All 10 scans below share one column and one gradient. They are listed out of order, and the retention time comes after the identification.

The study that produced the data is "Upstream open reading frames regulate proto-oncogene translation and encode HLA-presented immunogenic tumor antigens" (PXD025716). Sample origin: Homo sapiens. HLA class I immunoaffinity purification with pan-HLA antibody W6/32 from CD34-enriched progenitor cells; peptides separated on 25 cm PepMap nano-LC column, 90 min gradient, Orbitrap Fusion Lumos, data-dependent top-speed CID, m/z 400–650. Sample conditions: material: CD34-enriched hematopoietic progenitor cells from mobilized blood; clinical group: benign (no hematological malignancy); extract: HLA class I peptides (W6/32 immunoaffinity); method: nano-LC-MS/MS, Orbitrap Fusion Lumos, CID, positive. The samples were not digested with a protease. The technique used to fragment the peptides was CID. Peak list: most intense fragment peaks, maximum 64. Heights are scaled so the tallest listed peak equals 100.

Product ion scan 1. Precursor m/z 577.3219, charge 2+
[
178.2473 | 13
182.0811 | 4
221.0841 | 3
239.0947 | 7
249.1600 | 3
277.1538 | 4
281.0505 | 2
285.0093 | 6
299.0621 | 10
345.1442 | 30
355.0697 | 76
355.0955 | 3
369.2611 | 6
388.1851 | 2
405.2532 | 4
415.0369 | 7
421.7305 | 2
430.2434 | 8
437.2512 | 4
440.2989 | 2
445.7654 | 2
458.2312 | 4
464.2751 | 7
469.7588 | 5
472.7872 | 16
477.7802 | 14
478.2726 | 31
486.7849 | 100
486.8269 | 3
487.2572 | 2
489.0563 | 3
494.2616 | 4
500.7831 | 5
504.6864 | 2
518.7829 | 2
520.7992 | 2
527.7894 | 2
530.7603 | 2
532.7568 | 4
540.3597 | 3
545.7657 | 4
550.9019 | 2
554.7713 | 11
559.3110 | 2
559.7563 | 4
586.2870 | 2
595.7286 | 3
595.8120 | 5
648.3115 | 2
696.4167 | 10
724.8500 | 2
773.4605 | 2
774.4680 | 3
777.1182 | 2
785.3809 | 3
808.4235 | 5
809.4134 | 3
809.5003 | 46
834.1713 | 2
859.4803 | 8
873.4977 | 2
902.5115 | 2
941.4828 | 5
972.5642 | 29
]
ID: VLRAQQLYY (99%)
Fragment ions: y(1) 182.0811; y(2) 345.1442; y(3) 458.2312; y(4) 586.2870; y(6) 785.3809; y(7) 941.4828; y(8)++ 527.7894; b(3) 369.2611; b(4) 440.2989; b(6) 696.4167; b(7) 809.5003; b(7)++ 405.2532; b(8) 972.5642; b(8)++ 486.7849; b(8)-H2O++ 477.7802; b(8)-NH3++ 478.2726; internal LY-CO 249.1600; internal LY 277.1538
Recorded at 41.4 min

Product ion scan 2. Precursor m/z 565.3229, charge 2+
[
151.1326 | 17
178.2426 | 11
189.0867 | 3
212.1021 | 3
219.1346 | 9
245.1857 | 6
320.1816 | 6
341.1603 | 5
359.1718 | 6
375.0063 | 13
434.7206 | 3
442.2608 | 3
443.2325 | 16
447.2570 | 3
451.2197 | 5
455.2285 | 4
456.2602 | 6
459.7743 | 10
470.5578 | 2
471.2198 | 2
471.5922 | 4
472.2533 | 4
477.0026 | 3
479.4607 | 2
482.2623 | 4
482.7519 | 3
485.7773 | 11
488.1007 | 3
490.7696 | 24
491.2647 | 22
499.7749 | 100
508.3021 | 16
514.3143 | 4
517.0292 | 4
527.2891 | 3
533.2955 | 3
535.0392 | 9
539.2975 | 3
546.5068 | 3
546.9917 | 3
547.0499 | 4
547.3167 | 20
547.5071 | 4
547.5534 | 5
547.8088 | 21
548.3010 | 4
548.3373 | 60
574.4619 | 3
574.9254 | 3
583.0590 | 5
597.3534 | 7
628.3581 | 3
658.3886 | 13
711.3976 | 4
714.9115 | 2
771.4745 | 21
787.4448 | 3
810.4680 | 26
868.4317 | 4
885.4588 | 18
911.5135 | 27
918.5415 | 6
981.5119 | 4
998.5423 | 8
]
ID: NPFLRQELL (99%)
Fragment ions: y(2) 245.1857; y(5) 658.3886; y(6) 771.4745; y(7) 918.5415; y(7)++ 459.7743; y(8)++ 508.3021; b(2) 212.1021; b(3) 359.1718; b(4) 472.2533; b(5) 628.3581; b(7) 885.4588; b(7)++ 443.2325; b(8) 998.5423; b(8)++ 499.7749; b(3)-H2O 341.1603; b(4)-NH3 455.2285; b(7)-NH3 868.4317; b(7)-NH3++ 434.7206; b(8)-NH3 981.5119; b(8)-H2O++ 490.7696; b(8)-NH3++ 491.2647; internal PFLR 514.3143
Likely interfering peptide: MPRIVNVTSL, charge 2, m/z 565.32; its peaks: y(2) 219.1346; y(3) 320.1816; y(5) 533.2955; b(5) 597.3534; b(6) 711.3976; b(7) 810.4680; b(8) 911.5135
Recorded at 56.0 min

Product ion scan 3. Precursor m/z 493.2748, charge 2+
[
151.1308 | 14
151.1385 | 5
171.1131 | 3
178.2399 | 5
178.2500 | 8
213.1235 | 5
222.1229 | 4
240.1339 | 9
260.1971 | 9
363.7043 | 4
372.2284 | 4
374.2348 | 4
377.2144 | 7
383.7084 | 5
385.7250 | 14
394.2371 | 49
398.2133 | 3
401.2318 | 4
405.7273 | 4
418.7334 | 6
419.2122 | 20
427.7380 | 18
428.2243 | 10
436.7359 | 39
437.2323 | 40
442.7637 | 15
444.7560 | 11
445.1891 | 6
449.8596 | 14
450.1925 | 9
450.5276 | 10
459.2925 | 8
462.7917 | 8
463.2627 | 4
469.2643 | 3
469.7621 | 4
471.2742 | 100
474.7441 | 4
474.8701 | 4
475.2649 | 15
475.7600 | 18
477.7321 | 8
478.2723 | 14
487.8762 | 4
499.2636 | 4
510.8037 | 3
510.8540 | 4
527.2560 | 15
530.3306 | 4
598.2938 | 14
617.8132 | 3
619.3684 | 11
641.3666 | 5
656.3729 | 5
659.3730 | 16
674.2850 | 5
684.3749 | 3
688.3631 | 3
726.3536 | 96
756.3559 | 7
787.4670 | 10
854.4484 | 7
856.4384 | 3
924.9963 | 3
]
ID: SPRGEAQKL (99%)
Fragment ions: y(2) 260.1971; y(4) 459.2925; y(7)++ 401.2318; b(4) 398.2133; b(5) 527.2560; b(6) 598.2938; b(7) 726.3536; b(8) 854.4484; b(8)-NH3++ 419.2122; a(5) 499.2636
Recorded at 13.8 min

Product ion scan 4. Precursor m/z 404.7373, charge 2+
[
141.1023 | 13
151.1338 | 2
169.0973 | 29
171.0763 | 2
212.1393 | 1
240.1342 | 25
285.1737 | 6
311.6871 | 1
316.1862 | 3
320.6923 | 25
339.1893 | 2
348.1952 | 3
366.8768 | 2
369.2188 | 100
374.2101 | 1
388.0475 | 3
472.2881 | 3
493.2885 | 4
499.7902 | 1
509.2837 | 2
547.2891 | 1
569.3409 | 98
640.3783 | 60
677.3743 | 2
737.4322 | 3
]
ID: APAPRPSL (99%)
Fragment ions: y(3) 316.1862; y(4) 472.2881; y(5) 569.3409; y(5)++ 285.1737; y(6) 640.3783; y(6)++ 320.6923; y(7) 737.4322; y(7)++ 369.2188; b(2) 169.0973; b(3) 240.1342; b(5) 493.2885; b(7) 677.3743; b(7)++ 339.1893; y(6)-H2O++ 311.6871; a(2) 141.1023; a(3) 212.1393
Recorded at 25.3 min

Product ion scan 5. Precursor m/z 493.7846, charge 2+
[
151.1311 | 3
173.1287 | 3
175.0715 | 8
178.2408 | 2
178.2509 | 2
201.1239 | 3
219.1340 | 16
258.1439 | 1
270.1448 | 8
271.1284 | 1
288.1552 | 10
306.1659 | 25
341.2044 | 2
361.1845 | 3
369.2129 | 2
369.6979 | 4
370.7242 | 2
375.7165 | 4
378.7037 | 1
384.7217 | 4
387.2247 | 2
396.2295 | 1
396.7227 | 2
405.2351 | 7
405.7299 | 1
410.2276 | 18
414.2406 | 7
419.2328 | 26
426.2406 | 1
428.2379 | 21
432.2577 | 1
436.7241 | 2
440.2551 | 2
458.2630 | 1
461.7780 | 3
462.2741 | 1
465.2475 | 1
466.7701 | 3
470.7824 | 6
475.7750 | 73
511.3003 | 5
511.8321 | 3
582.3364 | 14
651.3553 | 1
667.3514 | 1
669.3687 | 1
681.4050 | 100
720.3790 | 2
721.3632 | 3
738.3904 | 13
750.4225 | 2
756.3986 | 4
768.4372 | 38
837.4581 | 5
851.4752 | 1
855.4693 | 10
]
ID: APRSVAVSSI (98%)
Fragment ions: y(2) 219.1340; y(3) 306.1659; y(4) 405.2351; y(9)++ 458.2630; b(5) 511.3003; b(6) 582.3364; b(7) 681.4050; b(7)++ 341.2044; b(8) 768.4372; b(8)++ 384.7217; b(9) 855.4693; b(9)++ 428.2379; y(2)-H2O 201.1239; y(3)-H2O 288.1552; y(4)-H2O 387.2247; b(8)-H2O 750.4225; b(8)-H2O++ 375.7165; b(9)-H2O 837.4581; b(9)-H2O++ 419.2328; internal SS 175.0715; internal SVA 258.1439
Recorded at 30.8 min

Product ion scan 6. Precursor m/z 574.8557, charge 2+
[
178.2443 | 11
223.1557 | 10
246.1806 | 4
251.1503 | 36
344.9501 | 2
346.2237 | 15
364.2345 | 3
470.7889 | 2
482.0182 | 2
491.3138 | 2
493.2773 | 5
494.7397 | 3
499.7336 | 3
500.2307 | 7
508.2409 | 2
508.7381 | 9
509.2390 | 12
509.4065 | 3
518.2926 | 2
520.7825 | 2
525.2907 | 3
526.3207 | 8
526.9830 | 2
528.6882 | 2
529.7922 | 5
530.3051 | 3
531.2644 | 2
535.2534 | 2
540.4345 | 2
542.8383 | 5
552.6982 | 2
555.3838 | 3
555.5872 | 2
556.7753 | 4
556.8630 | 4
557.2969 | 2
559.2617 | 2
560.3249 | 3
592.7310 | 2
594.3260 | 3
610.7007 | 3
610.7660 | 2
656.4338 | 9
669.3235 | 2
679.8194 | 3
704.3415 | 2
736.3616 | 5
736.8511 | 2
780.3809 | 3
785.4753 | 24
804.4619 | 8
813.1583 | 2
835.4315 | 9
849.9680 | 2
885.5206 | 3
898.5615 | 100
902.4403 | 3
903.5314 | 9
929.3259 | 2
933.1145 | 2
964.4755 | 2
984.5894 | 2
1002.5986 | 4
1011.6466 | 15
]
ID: HLLETPLVVK (99%)
Fragment ions: y(2) 246.1806; y(5) 555.3838; y(6) 656.4338; y(7) 785.4753; y(8) 898.5615; y(9) 1011.6466; b(2) 251.1503; b(3) 364.2345; b(4) 493.2773; b(5) 594.3260; b(7) 804.4619; b(8) 903.5314; b(9) 1002.5986; b(3)-H2O 346.2237; b(8)-H2O 885.5206; b(9)-H2O 984.5894; a(2) 223.1557
Recorded at 42.6 min

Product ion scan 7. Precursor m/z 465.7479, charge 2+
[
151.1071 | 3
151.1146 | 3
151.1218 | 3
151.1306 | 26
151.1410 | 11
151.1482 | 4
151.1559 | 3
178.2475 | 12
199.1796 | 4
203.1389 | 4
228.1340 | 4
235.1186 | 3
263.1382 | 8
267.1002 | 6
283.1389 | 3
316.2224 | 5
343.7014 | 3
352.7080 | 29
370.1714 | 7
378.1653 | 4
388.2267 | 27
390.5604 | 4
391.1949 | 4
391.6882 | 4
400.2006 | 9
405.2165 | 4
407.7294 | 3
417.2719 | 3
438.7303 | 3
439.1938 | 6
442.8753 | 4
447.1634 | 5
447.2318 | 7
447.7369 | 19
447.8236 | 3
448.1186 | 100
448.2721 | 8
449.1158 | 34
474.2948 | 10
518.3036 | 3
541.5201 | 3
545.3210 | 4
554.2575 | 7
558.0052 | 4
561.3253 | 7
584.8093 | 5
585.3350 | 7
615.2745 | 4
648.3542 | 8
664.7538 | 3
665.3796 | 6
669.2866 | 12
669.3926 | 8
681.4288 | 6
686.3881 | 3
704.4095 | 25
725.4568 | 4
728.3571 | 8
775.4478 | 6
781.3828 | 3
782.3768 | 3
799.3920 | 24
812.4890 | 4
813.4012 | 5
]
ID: GPQSSGTLAL (99%)
Fragment ions: y(2) 203.1389; y(3) 316.2224; y(4) 417.2719; y(5) 474.2948; y(6) 561.3253; y(7) 648.3542; b(3) 283.1389; b(4) 370.1714; b(7) 615.2745; b(8) 728.3571; b(9) 799.3920; b(5)-H2O 439.1938; b(9)-H2O 781.3828; b(9)-NH3 782.3768
Recorded at 42.8 min

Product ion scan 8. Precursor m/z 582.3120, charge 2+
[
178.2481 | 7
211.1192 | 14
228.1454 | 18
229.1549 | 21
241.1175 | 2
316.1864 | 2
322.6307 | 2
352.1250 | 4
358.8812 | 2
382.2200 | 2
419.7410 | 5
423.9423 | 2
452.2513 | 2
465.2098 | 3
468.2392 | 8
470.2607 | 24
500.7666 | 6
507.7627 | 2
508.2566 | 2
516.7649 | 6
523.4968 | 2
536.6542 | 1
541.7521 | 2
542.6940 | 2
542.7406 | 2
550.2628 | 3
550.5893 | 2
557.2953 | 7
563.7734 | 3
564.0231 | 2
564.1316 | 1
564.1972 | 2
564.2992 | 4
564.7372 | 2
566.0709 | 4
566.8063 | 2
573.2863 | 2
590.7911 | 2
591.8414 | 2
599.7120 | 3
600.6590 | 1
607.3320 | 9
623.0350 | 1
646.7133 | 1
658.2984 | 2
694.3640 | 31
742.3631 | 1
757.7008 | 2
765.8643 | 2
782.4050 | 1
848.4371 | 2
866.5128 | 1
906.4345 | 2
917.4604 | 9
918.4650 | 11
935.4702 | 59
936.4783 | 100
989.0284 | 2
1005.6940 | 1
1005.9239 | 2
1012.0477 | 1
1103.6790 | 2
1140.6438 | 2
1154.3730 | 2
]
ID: ARPGPQSPGSPL (99%)
Fragment ions: y(2) 229.1549; y(3) 316.1864; y(5) 470.2607; y(6) 557.2953; y(8) 782.4050; y(10) 936.4783; b(2) 228.1454; b(4) 382.2200; b(6) 607.3320; b(7) 694.3640; b(9) 848.4371; b(10) 935.4702; b(10)++ 468.2392; b(11)++ 516.7649; y(5)-H2O 452.2513; y(10)-H2O 918.4650; b(2)-NH3 211.1192; b(10)-H2O 917.4604; b(11)-H2O++ 507.7627; b(11)-NH3++ 508.2566
Recorded at 30.7 min

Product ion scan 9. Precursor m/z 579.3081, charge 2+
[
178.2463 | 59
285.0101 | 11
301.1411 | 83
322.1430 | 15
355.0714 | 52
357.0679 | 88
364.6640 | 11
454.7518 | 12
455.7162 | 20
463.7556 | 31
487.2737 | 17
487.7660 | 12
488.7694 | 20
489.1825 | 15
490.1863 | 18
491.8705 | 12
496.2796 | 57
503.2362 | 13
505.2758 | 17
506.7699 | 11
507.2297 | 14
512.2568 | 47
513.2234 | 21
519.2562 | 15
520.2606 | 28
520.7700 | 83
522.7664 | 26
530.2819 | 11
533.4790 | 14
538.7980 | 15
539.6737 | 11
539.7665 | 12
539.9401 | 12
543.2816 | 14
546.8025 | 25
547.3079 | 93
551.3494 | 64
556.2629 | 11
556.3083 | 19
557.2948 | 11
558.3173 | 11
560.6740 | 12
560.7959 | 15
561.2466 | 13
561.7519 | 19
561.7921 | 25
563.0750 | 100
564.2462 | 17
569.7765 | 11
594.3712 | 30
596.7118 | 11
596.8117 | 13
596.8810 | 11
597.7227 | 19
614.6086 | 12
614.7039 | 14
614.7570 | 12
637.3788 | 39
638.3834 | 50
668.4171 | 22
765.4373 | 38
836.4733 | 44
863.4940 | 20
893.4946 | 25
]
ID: LPRNIGNAGM[+15.9949]V (99%)
Fragment ions: y(3) 322.1430; y(6) 564.2462; y(10)++ 522.7664; b(5) 594.3712; b(7) 765.4373; b(8) 836.4733; b(9) 893.4946; b(10)++ 520.7700; b(10)-NH3++ 512.2568; precursor-CH4SO++ 547.3079
Recorded at 35.3 min

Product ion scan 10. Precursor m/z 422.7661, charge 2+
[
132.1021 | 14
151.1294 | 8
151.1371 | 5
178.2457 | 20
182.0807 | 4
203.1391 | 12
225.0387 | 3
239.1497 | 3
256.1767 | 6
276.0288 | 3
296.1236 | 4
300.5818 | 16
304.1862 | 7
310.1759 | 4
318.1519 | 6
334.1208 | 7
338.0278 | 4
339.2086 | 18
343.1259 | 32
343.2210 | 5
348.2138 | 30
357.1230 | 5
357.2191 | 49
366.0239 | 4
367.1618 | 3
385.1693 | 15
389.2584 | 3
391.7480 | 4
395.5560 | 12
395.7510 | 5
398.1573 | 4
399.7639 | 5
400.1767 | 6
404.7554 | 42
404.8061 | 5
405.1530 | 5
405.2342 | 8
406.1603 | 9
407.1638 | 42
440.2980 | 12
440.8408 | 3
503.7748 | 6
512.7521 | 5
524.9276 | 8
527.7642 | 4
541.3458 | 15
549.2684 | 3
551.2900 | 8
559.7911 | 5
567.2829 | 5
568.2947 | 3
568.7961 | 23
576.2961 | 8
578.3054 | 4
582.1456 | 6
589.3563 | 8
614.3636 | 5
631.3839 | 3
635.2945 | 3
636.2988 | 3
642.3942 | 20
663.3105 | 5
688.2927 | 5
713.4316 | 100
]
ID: VRIATTAL (99%)
Fragment ions: y(1) 132.1021; y(2) 203.1391; y(3) 304.1862; y(4) 405.2342; y(6) 589.3563; b(2) 256.1767; b(4) 440.2980; b(5) 541.3458; b(6) 642.3942; b(7) 713.4316; b(7)++ 357.2191; b(2)-NH3 239.1497; b(7)-H2O++ 348.2138
Recorded at 35.3 min